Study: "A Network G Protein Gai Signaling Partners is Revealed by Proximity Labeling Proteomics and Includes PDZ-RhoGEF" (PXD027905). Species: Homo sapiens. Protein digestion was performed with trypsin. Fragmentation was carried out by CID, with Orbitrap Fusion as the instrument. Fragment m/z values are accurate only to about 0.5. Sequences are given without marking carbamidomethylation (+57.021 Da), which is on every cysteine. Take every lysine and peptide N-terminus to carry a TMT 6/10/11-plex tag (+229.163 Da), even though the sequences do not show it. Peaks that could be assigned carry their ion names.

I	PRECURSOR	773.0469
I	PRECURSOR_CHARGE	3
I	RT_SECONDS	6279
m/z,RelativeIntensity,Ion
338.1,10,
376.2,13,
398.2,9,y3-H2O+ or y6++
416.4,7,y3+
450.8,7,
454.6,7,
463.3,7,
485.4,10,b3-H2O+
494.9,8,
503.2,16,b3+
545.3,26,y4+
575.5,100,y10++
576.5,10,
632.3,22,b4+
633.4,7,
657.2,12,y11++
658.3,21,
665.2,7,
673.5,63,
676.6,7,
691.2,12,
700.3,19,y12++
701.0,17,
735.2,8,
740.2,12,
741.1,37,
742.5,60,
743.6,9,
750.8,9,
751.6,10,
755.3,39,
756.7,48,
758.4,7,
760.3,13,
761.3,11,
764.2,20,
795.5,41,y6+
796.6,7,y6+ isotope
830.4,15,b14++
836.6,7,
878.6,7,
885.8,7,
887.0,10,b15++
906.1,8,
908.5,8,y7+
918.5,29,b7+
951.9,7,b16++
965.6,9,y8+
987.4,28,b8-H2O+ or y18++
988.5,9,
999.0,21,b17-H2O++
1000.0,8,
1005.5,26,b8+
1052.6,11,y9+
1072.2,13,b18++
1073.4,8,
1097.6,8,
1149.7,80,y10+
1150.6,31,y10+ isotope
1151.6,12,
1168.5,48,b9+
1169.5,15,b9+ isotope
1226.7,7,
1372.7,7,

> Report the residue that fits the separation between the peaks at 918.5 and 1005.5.
For a gap of 87.0, the match is serine (S), with residue mass 87.0.

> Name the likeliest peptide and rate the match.
DSAEGNDSYPSGIHLELQR (confidence 99%)

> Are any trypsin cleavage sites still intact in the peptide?
Count: 0.